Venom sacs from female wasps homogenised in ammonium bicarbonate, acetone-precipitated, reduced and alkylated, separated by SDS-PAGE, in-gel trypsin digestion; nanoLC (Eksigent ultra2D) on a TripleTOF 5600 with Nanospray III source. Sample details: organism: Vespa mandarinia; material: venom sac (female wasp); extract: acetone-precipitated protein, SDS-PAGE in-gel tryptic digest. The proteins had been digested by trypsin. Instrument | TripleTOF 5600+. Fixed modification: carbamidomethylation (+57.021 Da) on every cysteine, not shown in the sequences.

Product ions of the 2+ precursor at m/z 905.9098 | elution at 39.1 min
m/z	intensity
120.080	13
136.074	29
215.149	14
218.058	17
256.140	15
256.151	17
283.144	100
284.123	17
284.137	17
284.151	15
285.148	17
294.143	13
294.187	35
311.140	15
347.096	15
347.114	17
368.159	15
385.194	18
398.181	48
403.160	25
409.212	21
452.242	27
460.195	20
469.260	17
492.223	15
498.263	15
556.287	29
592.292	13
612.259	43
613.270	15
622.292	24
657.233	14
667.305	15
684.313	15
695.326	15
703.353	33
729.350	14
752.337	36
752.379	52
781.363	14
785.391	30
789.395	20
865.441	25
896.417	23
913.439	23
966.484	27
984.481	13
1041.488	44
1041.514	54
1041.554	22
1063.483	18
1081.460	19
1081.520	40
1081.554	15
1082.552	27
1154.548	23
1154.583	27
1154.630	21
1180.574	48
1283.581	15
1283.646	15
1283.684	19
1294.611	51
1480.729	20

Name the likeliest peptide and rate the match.
  YFGCELGAQTQFDFK (confidence 99%)

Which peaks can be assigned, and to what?
m/z 294.187: y2
m/z 409.212: y3
m/z 556.287: y4
m/z 785.391: y6
m/z 913.439: y7
m/z 984.481: y8
m/z 1041.488: y9
m/z 1154.583: y10
m/z 1283.646: y11
m/z 311.140: b2
m/z 368.159: b3
m/z 657.233: b5
m/z 667.305: y5-NH3
m/z 896.417: y7-NH3
m/z 966.484: y8-H2O
m/z 283.144: a2
m/z 120.080: F immonium
m/z 136.074: Y immonium

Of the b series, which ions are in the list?
b2, b3 and b5.